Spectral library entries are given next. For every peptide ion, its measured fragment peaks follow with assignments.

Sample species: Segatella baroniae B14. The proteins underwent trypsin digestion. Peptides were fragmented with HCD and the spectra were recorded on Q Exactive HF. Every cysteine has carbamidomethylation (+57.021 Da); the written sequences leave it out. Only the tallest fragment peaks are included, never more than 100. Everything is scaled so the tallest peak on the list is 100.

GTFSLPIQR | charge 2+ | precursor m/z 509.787
86.097/100 (imm L/I)
199.180/67
513.313/47 (y(4))
244.165/35
120.081/31 (imm F)
227.175/24
791.465/17
713.429/15 (y(6))
431.228/12
678.382/10
530.297/9
626.397/8 (y(5))
449.239/7 (int TFSL)
318.144/6 (int TFS-H2O)
367.233/6
607.344/5
226.154/5
417.212/5
235.107/5 (int FS)
860.499/5 (y(7))
175.119/4 (y(1))
257.160/4 (y(4)^2)
288.133/4 (b(3)-H2O)
159.076/4 (b(2))
336.154/4 (int TFS)
131.081/4 (a(2))
343.233/4
147.113/4
185.128/4
375.165/3 (b(4)-H2O)
496.289/3 (y(4)-NH3)
129.102/3
548.307/3
136.075/3
444.282/3
306.144/3 (b(3))
520.313/3
207.112/3 (int FS-CO)
157.133/3
348.192/3 (int FSL)
84.081/2
247.107/2
286.149/2 (y(2)-NH3)
904.551/2
303.176/2 (y(2))
340.259/2
217.097/2 (int FS-H2O)
113.071/2
346.176/2
323.171/2
435.224/2
86.061/2
130.065/2
385.244/2
502.302/2
313.702/1 (y(5)^2)
74.061/1 (imm T)
460.255/1
265.117/1
485.275/1
296.196/1
298.212/1
393.178/1 (b(4))
416.262/1 (y(3))
183.149/1
141.066/1 (b(2)-H2O)
221.127/1
341.182/1
503.294/1
443.226/1
330.179/1 (int FSL-H2O)
339.201/1 (int PIQ)
201.123/1 (int SL)
470.244/1
357.157/1
260.138/1
421.243/1
72.081/1
Posterior probability: 0.99

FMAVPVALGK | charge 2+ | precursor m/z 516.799
203.118/100
251.121/85 (a(2))
584.376/84 (y(6))
120.081/59 (imm F)
279.116/55 (b(2))
350.152/39 (b(3))
754.482/37 (y(8))
268.165/29 (int AVP)
388.255/21 (y(4))
317.217/17 (y(3))
86.097/13 (imm L/I)
381.252/13 (int PVAL)
683.444/13 (y(7))
438.270/12 (int PVALG)
72.081/9 (imm V)
147.113/9 (y(1))
129.102/9 (y(1)-H2O)
353.254/9
204.134/9 (y(2))
197.128/8 (int VP)
104.053/8 (imm M)
136.076/7
169.133/7 (int VP-CO)
158.096/6
203.087/6
84.081/6 (imm K-NH3)
292.691/6 (y(6)^2)
551.355/6
507.254/5
227.102/5
143.118/5 (int AV-CO)
231.112/5
885.522/5 (y(9))
130.086/5 (y(1)-NH3)
452.280/5
367.234/4 (int AVPV)
410.275/4
421.225/4 (a(4))
339.201/4
566.366/3
302.153/3 (int MAV)
487.323/3 (y(5))
283.143/3
374.170/3
319.160/3
456.279/3
186.123/3 (y(2)-H2O)
262.089/2
488.253/2
84.045/2
756.371/2
199.107/2
624.344/2
147.044/2
230.132/2
294.181/2
608.378/2
445.203/2
171.112/2 (int AV)
480.318/2
175.090/2
723.407/2
101.071/2
103.054/2
325.186/2
106.049/2
299.170/2
623.338/2
382.261/1
83.829/1
201.123/1
91.054/1
258.122/1
175.119/1
214.154/1
298.138/1
512.264/1
248.139/1
510.257/1
449.221/1 (b(4))
523.361/1
110.071/1
214.118/1
206.099/1
87.056/1
102.055/1
141.102/1
88.040/1
332.144/1 (b(3)-H2O)
228.134/1
305.130/1
215.583/1
545.331/1
200.139/1
390.154/1
185.165/1
169.097/1
382.210/1
821.476/1
Posterior probability: 0.99

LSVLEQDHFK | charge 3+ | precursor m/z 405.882
86.097/100 (imm L/I)
466.278/55
120.081/45 (imm F)
414.190/44
231.113/41
827.373/39
601.262/30
175.119/29
104.053/26
303.214/24
597.319/23
356.676/21
136.076/21
712.346/21
299.163/20
399.862/18
486.235/16
470.732/15
230.129/15
258.124/13
84.045/13 (imm E-H2O)
159.113/13
129.103/12 (y(1)-H2O)
84.081/11 (imm K-NH3)
233.165/8
387.240/7
88.040/7 (imm D)
803.370/7 (y(6))
186.092/7
371.209/7
916.454/7 (y(7))
201.124/7 (b(2))
231.062/6
229.118/5
185.056/5
219.080/5
731.406/5
233.643/5
101.071/5 (imm Q)
344.147/4
147.113/4 (y(1))
203.067/4
248.140/4
187.109/4
449.251/4
674.326/4 (y(5))
157.134/4
267.117/3
171.077/3
400.527/3
286.188/3
143.118/3
173.129/3 (a(2))
183.112/3 (b(2)-H2O)
185.165/3
458.731/3 (y(7)^2)
809.365/3
294.182/3 (y(2))
292.166/3
451.258/3
431.242/3 (y(3))
130.087/3 (y(1)-NH3)
203.118/3
602.367/2
185.129/2
732.307/2
362.104/2
810.357/2
348.165/2
393.184/2 (y(6)-H2O^2)
259.108/2
501.319/2
901.514/2
197.165/2
506.779/2
91.927/2
274.156/2
383.862/2
374.253/2
158.093/2
215.140/2
461.730/2
116.071/2
394.194/2
347.671/2
785.362/2 (y(6)-H2O)
695.321/1
580.295/1
640.296/1
120.071/1
377.257/1
657.297/1 (y(5)-NH3)
247.075/1
173.092/1
940.457/1
601.374/1
112.088/1
110.072/1 (imm H)
377.859/1
827.556/1
Posterior probability: 0.99

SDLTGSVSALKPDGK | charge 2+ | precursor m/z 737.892
416.214/100 (y(4))
815.463/71 (y(8))
1058.585/61 (y(11))
204.135/36 (y(2))
1159.634/35 (y(12))
544.311/34 (y(5))
580.320/31 (y(12)^2)
316.151/27 (b(3))
417.202/27 (b(4))
914.532/25 (y(9))
129.103/24 (y(1)-H2O)
728.433/20 (y(7))
1001.565/20 (y(10))
657.394/17 (y(6))
636.862/17 (y(13)^2)
203.066/16 (b(2))
398.204/12 (y(4)-H2O)
543.241/12 (b(6)-H2O)
728.887/12 (precursor-H2O^2)
529.796/11 (y(11)^2)
399.187/11 (b(4)-H2O)
215.139/10 (int LT)
642.310/10 (b(7)-H2O)
624.300/10
456.208/10 (b(5)-H2O)
1271.650/9 (b(13))
561.251/8 (b(6))
525.230/8
327.167/8
474.220/7 (b(5))
497.274/7
242.186/7 (int LK)
319.162/7 (y(3))
343.125/6
782.369/6
515.288/6
1040.577/6 (y(11)-H2O)
526.303/6 (y(5)-H2O)
1272.674/6
800.379/6 (b(9)-H2O)
913.464/5 (b(10)-H2O)
187.144/5 (int LT-CO)
660.320/5 (b(7))
175.072/5 (a(2))
797.453/5 (y(8)-H2O)
598.323/5
440.252/5
571.315/5 (y(12)-H2O^2)
616.334/4
627.857/4 (y(13)-H2O^2)
147.113/4 (y(1))
345.178/4 (int TGSV)
186.124/4 (y(2)-H2O)
272.161/4 (int LTG)
341.183/4 (int KPD)
1141.626/4 (y(12)-H2O)
956.508/4
157.061/4
458.265/4
612.340/4
246.109/4 (int TGS)
288.156/4 (a(3))
371.191/4
228.098/4 (int TGS-H2O)
719.880/4
931.478/3 (b(10))
614.315/3
855.461/3
818.387/3 (b(9))
330.167/3 (int DLT)
683.299/3
381.176/3
402.202/3
372.176/3
384.191/3
430.155/3
485.235/3
798.446/3
438.197/3
694.381/3 (y(14)^2)
495.268/3
501.288/3 (y(10)^2)
197.129/3 (int LT-H2O)
467.225/3
187.108/3 (y(2)-NH3)
298.139/3 (b(3)-H2O)
361.136/3
412.144/3
117.617/3
312.157/3 (int DLT-H2O)
744.427/2
358.162/2
288.119/2
343.233/2
380.195/2
895.448/2
687.374/2
448.166/2
270.145/2
503.247/2
Posterior probability: 0.99